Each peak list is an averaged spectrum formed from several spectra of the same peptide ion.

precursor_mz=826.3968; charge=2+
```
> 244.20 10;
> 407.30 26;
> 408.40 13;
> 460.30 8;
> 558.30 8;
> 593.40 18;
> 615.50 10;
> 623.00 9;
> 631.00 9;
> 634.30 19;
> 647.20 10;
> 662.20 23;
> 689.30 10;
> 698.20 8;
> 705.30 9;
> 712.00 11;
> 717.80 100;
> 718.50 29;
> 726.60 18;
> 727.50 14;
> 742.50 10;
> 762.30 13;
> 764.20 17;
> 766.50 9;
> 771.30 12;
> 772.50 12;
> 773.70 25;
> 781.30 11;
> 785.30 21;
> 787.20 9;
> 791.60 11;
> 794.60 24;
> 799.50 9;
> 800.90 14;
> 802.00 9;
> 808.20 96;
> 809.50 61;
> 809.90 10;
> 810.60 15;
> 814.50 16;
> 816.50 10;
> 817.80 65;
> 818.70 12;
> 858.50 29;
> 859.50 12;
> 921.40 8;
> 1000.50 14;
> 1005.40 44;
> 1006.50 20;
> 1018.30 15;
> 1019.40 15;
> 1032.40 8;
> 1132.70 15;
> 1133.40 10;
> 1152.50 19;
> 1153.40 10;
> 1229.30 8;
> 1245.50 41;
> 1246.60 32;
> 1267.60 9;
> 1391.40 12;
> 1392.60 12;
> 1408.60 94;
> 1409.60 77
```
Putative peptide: AEQGNFFSHNIYPK
P(correct): 99%
Close rivals: none found
Mods: none
Elemental formula: C76H106N20O22
Source protein: Large ribosomal subunit protein uL3m (mrpl9, Q9P6P6)
Taxon: Schizosaccharomyces pombe
Explained peaks: y2 = 244.20; y3 = 407.30; y5 = 634.30; b6 = 647.20; y12^2+ = 726.60; y6 = 771.30; precursor-H2O^2+ = 817.80; y7 = 858.50; y7 isotope = 859.50; b9-H2O = 1000.50; y8 = 1005.40; y8 isotope = 1006.50; b9 = 1018.30; y9 = 1152.50; y9 isotope = 1153.40; b11 = 1245.50; b11 isotope = 1246.60; b12 = 1408.60; b12 isotope = 1409.60

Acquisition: Species: Schizosaccharomyces pombe. Fragmentation type: CID. MS2 resolution: low (0.5 m/z tolerance).